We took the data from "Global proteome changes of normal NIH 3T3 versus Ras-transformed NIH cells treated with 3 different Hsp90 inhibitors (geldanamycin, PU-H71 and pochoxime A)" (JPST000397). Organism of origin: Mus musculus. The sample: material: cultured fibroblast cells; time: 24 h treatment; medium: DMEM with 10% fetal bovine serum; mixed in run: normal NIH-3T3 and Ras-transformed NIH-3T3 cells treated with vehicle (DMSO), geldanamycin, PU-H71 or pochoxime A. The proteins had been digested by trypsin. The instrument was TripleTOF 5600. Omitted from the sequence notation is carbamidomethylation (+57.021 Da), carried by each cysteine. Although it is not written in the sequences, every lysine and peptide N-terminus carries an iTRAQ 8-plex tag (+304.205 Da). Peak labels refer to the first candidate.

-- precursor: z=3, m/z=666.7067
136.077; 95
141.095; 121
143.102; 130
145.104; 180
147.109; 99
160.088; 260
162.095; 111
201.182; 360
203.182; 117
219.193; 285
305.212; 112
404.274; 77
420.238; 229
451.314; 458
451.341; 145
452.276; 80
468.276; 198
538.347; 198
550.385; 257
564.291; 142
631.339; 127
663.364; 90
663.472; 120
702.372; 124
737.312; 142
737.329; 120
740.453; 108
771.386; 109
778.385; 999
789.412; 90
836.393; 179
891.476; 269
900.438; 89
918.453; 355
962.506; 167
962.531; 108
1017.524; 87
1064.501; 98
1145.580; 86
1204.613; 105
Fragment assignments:
  451.314 y1
  550.385 y2
  663.472 y3
  420.238 b1
  564.291 b3
  663.364 b4
  778.385 b5
  891.476 b6
  962.506 b7
  1204.613 b10
  305.212 cleaved tag
Leading candidate: DSGVDIAAGNMLVK
Certainty: high
Mods: only the fixed ones | Elemental formula: C72[13C]14H148N22[15N]2O27S | Theoretical neutral mass: 1997.1077 Da | Share of listed intensity explained: 41% | Protein match: Trifunctional purine biosynthetic protein adenosine-3 (Gart, Q64737) | Organism: Mus musculus | Observed mass: 1997.098 Da | Order not fixed by the main ion series: S2-G3, A8-N10